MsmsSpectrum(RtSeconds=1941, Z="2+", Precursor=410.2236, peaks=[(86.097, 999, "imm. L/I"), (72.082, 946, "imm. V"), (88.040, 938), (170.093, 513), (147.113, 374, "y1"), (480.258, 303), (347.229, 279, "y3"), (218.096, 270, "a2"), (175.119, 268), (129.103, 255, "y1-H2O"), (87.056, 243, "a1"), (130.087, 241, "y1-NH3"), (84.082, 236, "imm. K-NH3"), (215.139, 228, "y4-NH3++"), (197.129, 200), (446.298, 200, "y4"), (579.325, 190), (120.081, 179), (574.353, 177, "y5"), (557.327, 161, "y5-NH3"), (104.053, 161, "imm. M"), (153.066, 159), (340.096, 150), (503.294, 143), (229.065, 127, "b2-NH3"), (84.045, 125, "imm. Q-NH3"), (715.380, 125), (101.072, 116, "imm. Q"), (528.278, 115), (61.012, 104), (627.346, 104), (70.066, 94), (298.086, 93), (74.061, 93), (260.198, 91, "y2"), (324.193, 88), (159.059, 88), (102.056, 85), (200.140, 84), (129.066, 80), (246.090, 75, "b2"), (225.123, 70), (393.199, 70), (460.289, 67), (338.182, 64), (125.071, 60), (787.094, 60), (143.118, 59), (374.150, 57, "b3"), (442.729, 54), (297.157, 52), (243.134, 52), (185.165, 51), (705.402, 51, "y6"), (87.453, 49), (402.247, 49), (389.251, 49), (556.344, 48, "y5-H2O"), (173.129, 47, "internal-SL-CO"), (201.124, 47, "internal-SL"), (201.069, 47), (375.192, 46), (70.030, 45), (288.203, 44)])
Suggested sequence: NMQVSLK (0.99)
Calculated mass: 818.4320 Da; Bond coverage: 6 of 6; Neutral mass: 818.433 Da; Order not fixed by the main ion series: none

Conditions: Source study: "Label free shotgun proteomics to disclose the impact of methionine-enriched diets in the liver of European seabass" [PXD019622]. Taxonomy: Dicentrarchus labrax. Recorded for this sample: material: liver; time: 85 days of feeding. Digestion: trypsin. Instrument for these spectra: Q Exactive.